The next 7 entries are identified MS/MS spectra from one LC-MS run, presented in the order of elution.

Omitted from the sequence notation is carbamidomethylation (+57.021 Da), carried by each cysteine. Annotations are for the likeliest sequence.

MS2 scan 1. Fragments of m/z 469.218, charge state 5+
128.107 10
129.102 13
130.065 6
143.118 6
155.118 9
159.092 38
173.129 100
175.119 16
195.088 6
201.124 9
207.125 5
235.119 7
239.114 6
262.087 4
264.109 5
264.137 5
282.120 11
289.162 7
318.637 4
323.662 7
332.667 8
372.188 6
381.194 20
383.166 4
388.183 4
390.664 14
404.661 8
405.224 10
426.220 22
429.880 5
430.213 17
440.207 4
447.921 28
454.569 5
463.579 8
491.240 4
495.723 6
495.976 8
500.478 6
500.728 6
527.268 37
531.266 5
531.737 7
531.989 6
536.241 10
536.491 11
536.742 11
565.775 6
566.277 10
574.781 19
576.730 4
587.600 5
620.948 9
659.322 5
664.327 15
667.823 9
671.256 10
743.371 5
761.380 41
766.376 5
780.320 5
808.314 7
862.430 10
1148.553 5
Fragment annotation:
m/z 175.119: y1
m/z 289.162: y2
m/z 426.220: y3
m/z 527.268: y4
m/z 264.137: y4++
m/z 664.327: y5
m/z 332.667: y5++
m/z 761.380: y6
m/z 381.194: y6++
m/z 862.430: y7
m/z 531.266: y9++
m/z 1148.553: y10
m/z 574.781: y10++
m/z 667.823: y11++
m/z 491.240: y12+++
m/z 620.948: y15+++
m/z 201.124: b2
m/z 323.662: y5-H2O++
m/z 743.371: y6-H2O
m/z 372.188: y6-H2O++
m/z 565.775: y10-H2O++
m/z 173.129: a2
m/z 195.088: GH internal
m/z 207.125: PH-CO internal
m/z 235.119: PH internal
m/z 239.114: HT internal
m/z 262.087: TC internal
m/z 264.109: SGH-H2O internal
m/z 282.120: SGH internal
m/z 383.166: SGHT internal
m/z 388.183: SAQT internal
m/z 159.092: W immonium
ID: TVSGHTCQHWSAQTPHTHNR - 0.99
Bond coverage: 13 of 19
From protein: Plasminogen (PLG, P00747)
Observed mass: 2341.054 Da

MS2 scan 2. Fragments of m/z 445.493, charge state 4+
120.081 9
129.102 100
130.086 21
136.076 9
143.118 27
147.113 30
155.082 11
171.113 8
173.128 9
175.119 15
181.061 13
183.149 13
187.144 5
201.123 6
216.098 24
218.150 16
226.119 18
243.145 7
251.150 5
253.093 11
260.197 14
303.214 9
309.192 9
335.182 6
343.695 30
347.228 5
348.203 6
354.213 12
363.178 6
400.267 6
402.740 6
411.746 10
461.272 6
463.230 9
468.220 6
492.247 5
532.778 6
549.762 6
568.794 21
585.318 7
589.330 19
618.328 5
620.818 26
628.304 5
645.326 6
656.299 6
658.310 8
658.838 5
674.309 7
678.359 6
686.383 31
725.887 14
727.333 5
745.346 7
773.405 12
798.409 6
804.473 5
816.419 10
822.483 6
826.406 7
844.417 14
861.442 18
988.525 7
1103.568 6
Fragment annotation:
m/z 147.113: y1
m/z 260.197: y2
m/z 461.272: y4
m/z 589.330: y6
m/z 686.383: y7
m/z 343.695: y7++
m/z 1103.568: y11
m/z 620.818: y12++
m/z 725.887: y14++
m/z 201.123: b2
m/z 129.102: y1-H2O
m/z 130.086: y1-NH3
m/z 335.182: y7-NH3++
m/z 173.128: a2
m/z 216.098: GAS internal
m/z 226.119: PGA internal
m/z 348.203: PIH internal
m/z 463.230: PIHD internal
m/z 468.220: HDSK internal
m/z 678.359: PIHDSK internal
ID: ISQPIHDSKSPGASNLK - 0.99
Bond coverage: 9 of 16
From protein: Nuclear factor NF-kappa-B p100 subunit (NFKB2, Q00653)
Observed mass: 1777.943 Da

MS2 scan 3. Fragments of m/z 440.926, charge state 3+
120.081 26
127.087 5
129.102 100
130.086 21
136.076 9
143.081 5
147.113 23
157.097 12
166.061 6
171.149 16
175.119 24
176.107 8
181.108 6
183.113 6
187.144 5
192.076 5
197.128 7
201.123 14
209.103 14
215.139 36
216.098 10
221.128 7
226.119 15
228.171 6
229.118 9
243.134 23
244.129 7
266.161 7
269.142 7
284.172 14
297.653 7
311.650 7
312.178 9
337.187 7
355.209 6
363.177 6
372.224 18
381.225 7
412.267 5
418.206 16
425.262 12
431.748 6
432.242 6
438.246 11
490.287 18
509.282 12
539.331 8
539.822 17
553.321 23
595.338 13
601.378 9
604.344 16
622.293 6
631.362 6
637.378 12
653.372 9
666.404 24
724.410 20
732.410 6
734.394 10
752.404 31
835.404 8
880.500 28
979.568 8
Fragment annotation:
m/z 147.113: y1
m/z 284.172: y2
m/z 381.225: y3
m/z 438.246: y4
m/z 509.282: y5
m/z 637.378: y6
m/z 752.404: y7
m/z 880.500: y8
m/z 979.568: y9
m/z 490.287: y9++
m/z 539.822: y10++
m/z 604.344: y11++
m/z 243.134: b2
m/z 129.102: y1-H2O
m/z 130.086: y1-NH3
m/z 266.161: y2-H2O
m/z 734.394: y7-H2O
m/z 431.748: y8-H2O++
m/z 432.242: y8-NH3++
m/z 595.338: y11-H2O++
m/z 215.139: a2
m/z 226.119: AGP internal
m/z 363.177: AGPH internal
m/z 372.224: KDK internal
ID: LEVVKDKAGPHK - 0.99
Bond coverage: 11 of 11
From protein: Cytochrome c oxidase subunit 5A, mitochondrial (COX5A, P20674)
Observed mass: 1319.756 Da

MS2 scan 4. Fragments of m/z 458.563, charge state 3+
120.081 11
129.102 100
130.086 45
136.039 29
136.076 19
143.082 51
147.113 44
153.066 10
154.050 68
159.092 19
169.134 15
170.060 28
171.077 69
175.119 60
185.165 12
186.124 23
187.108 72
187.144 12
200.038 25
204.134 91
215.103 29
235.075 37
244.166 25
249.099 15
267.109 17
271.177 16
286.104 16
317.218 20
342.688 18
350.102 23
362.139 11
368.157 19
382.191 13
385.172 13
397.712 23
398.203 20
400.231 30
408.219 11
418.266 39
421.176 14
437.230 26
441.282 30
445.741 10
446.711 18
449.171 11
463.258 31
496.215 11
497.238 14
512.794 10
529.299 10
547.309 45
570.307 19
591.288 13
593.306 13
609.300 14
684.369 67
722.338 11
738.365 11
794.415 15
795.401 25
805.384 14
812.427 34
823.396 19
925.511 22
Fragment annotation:
m/z 147.113: y1
m/z 204.134: y2
m/z 317.218: y3
m/z 418.266: y4
m/z 547.309: y5
m/z 684.369: y6
m/z 342.688: y6++
m/z 812.427: y7
m/z 925.511: y8
m/z 463.258: y8++
m/z 512.794: y9++
m/z 570.307: y10++
m/z 235.075: b2
m/z 350.102: b3
m/z 449.171: b4
m/z 129.102: y1-H2O
m/z 130.086: y1-NH3
m/z 186.124: y2-H2O
m/z 187.108: y2-NH3
m/z 529.299: y5-H2O
m/z 794.415: y7-H2O
m/z 795.401: y7-NH3
m/z 397.712: y7-H2O++
m/z 398.203: y7-NH3++
m/z 171.077: b2-CH4SO
m/z 286.104: b3-CH4SO
m/z 385.172: b4-CH4SO
m/z 421.176: a4
m/z 437.230: prec-CH4SO+++
m/z 215.103: DV internal
m/z 249.099: HE-H2O internal
m/z 267.109: HE internal
m/z 362.139: M[Oxidation]DV internal
m/z 368.157: HET internal
m/z 496.215: QHET internal
ID: SM[Oxidation]DVIQHETIGK - 0.99
Bond coverage: 10 of 11
From protein: X-ray repair cross-complementing protein 5 (XRCC5, P13010)
Observed mass: 1372.667 Da

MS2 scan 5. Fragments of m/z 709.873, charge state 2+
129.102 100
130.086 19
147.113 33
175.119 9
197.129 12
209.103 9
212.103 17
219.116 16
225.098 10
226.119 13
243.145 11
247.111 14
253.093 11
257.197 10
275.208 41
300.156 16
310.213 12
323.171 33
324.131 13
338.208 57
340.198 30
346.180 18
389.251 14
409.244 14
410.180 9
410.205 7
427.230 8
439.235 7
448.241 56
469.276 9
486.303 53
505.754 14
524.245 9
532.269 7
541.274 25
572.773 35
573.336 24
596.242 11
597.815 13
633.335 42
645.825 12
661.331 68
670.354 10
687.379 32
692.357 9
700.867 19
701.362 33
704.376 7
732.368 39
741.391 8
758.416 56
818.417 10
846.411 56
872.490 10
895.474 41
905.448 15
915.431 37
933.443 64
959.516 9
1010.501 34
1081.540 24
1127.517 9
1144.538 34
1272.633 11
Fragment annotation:
m/z 147.113: y1
m/z 275.208: y2
m/z 389.251: y3
m/z 486.303: y4
m/z 573.336: y5
m/z 687.379: y6
m/z 758.416: y7
m/z 895.474: y8
m/z 448.241: y8++
m/z 1010.501: y9
m/z 505.754: y9++
m/z 1081.540: y10
m/z 541.274: y10++
m/z 597.815: y11++
m/z 338.208: b3
m/z 409.244: b4
m/z 661.331: b6
m/z 732.368: b7
m/z 846.411: b8
m/z 933.443: b9
m/z 1144.538: b11
m/z 572.773: b11++
m/z 1272.633: b12
m/z 129.102: y1-H2O
m/z 130.086: y1-NH3
m/z 257.197: y2-H2O
m/z 469.276: y4-NH3
m/z 670.354: y6-NH3
m/z 741.391: y7-NH3
m/z 439.235: y8-H2O++
m/z 532.269: y10-H2O++
m/z 915.431: b9-H2O
m/z 1127.517: b11-NH3
m/z 197.129: a2
m/z 310.213: a3
m/z 633.335: a6
m/z 704.376: a7
m/z 818.417: a8
m/z 905.448: a9
m/z 700.867: prec-H2O++
m/z 701.362: prec-NH3++
m/z 209.103: HA internal
m/z 212.103: PN internal
m/z 225.098: DH-CO internal
m/z 243.145: NK internal
m/z 253.093: DH internal
m/z 300.156: LAD internal
m/z 324.131: ADH internal
m/z 340.198: PNK internal
m/z 410.180: HANS internal
m/z 427.230: SPNK internal
ID: [Gln->pyro-Glu]-QLLADHANSPNKK - 0.99
Bond coverage: 11 of 12
From protein: Trifunctional enzyme subunit alpha, mitochondrial (HADHA, P40939)
Observed mass: 1417.731 Da

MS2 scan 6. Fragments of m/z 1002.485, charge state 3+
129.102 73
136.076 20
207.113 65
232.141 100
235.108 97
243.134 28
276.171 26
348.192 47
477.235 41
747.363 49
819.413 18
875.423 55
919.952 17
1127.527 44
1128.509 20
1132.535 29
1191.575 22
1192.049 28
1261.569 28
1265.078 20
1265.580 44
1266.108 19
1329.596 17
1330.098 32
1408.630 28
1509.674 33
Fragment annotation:
m/z 232.141: y2
m/z 747.363: y7
m/z 875.423: y8
m/z 819.413: y14++
m/z 1127.527: y20++
m/z 1191.575: y21++
m/z 235.108: b2
m/z 348.192: b3
m/z 477.235: b4
m/z 1265.078: b22-NH3++
m/z 207.113: a2
m/z 243.134: IE internal
m/z 276.171: FK internal
m/z 136.076: Y immonium
m/z 1265.580: b22-NH3++ isotope
ID: AYIEFKTEADAEKTFEEKQGTEIDGR - 0.90
Bond coverage: 9 of 25
From protein: Nucleolin (NCL, P19338)
Observed mass: 3004.433 Da

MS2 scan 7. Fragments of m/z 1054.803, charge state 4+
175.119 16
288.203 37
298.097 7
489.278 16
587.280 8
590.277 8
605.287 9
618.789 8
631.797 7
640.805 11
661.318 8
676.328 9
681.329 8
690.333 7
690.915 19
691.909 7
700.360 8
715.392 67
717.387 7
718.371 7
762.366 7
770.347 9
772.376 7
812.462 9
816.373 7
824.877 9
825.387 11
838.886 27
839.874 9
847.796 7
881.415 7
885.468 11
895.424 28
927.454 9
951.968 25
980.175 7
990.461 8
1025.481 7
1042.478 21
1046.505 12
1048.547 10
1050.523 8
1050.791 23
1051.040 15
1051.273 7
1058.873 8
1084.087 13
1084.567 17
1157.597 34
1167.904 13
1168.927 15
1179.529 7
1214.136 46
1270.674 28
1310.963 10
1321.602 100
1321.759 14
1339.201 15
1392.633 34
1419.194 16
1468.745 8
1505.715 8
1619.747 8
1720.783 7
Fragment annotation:
m/z 175.119: y1
m/z 288.203: y2
m/z 885.468: y7
m/z 690.915: y11++
m/z 812.462: y13++
m/z 1084.087: y18++
m/z 715.392: b6
m/z 927.454: b8
m/z 1042.478: b9
m/z 590.277: b10++
m/z 640.805: b11++
m/z 690.333: b12++
m/z 770.347: b13++
m/z 838.886: b14++
m/z 895.424: b15++
m/z 951.968: b16++
m/z 1025.481: b9-NH3
m/z 631.797: b11-H2O++
m/z 681.329: b12-H2O++
m/z 1050.523: prec-NH3++++
ID: RAIMKDPDDHTVCHLLFANQTEKDILLRPELEELR - 0.90
Bond coverage: 16 of 34
From protein: NADH-cytochrome b5 reductase 3 (CYB5R3, P00387)
Observed mass: 4215.183 Da

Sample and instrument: This sample is of Homo sapiens origin. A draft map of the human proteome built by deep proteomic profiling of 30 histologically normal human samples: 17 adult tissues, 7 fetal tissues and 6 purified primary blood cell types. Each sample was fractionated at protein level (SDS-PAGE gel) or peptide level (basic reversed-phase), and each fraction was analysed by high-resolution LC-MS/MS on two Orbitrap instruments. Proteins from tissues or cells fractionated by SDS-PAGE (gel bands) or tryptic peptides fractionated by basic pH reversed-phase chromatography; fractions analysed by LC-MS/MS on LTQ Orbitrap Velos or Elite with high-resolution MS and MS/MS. Sample details: clinical group: histologically normal; time: fetal; material: liver; extract: basic reversed-phase peptide fractionation; method: basic reversed-phase fractionation, LTQ Orbitrap Elite; fraction: 30. Peptide fragmentation: HCD.